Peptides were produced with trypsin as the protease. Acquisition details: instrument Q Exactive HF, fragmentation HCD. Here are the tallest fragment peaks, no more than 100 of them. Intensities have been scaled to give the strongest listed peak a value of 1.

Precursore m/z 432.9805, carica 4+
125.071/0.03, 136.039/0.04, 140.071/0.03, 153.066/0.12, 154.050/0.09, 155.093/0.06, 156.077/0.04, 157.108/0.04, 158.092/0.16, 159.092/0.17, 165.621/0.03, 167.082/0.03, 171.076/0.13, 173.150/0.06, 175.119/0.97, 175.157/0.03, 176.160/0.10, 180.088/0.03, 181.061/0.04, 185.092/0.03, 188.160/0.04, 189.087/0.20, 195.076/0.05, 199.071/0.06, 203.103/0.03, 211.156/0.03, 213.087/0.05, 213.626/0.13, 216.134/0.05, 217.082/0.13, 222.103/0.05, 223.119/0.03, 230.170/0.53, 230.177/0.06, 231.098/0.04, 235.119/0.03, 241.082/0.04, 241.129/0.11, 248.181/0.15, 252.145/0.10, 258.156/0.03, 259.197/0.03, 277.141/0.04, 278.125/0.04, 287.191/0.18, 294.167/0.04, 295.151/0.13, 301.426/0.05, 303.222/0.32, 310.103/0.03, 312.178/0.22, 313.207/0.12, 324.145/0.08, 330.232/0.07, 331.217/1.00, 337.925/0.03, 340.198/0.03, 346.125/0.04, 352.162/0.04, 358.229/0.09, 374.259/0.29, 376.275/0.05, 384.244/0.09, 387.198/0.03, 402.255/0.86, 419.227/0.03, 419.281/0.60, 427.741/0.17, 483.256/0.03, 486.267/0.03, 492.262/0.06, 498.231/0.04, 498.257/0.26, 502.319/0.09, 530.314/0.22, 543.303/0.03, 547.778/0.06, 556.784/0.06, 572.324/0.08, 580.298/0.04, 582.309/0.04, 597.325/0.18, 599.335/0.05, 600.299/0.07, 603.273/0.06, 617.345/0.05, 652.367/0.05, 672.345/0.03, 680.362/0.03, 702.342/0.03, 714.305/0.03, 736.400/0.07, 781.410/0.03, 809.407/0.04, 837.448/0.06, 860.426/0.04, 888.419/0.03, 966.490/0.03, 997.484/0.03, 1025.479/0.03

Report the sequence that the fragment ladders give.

A neutral mass of 1727.893 Da follows from the precursor at m/z 432.9805 with charge 4+.

With water plus a proton (19.018) as the starting point, the y ladder from the C-terminus reads:
y1 175.119: +156.101 = R
y2 312.178: +137.059 = H
y3 498.257: +186.079 = W
y4 597.325: +99.068 = V
Step from the last y ion to MH+: 1131.58 = unidentified residues

The b ladder begins at 1.007 (a proton) and is read from the N-terminus:
b1 331.217: +330.210 = T with the terminal +229.16
b2 402.255: +71.038 = A
b3 530.314: +128.059 = Q
b4 617.345: +87.031 = S

Across the two ladders, b 617.345 to the complement of y 597.325: 515.24 = unidentified residues

So far the sequence reads (tmt)-TAQS[gap 515.24]VWHR, with masses in place of the unread parts.

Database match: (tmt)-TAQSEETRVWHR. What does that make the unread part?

EETR accounts for the 515.24 gap (calc. 515.234).
Calculated mass 1727.891 Da; observed 1727.893 Da.

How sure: high, 99%
Annotated peaks:
y_1-H2O: 157.108
y_1-NH3: 158.092
Imm-W: 159.092
y_1: 175.119
internal-SE-CO: 189.087
internal-SE-H2O: 199.071
internal-ET-CO: 203.103
internal-ET-H2O: 213.087
internal-SE: 217.082
cleaved tag: 230.170
internal-ET: 231.098
internal-TR: 258.156
y_2-H2O: 294.167
y_2-NH3: 295.151
a_1: 303.222
y_2: 312.178
internal-WH: 324.145
b_1: 331.217
internal-SEE: 346.125
a_2: 374.259
b_2-H2O: 384.244
internal-ETR: 387.198
b_2: 402.255
y_6-NH3++: 419.227
y_6++: 427.741
y_7-H2O++: 483.256
internal-ETRV: 486.267
y_7++: 492.262
y_3: 498.257
a_3: 502.319
b_3: 530.314
internal-TRVW: 543.303
y_8-H2O++: 547.778
y_8++: 556.784
y_4-NH3: 580.298
y_4: 597.325
b_4-H2O: 599.335
y_9++: 600.299
b_4: 617.345
y_5-NH3: 736.400
y_6-NH3: 837.448
y_7-NH3: 966.490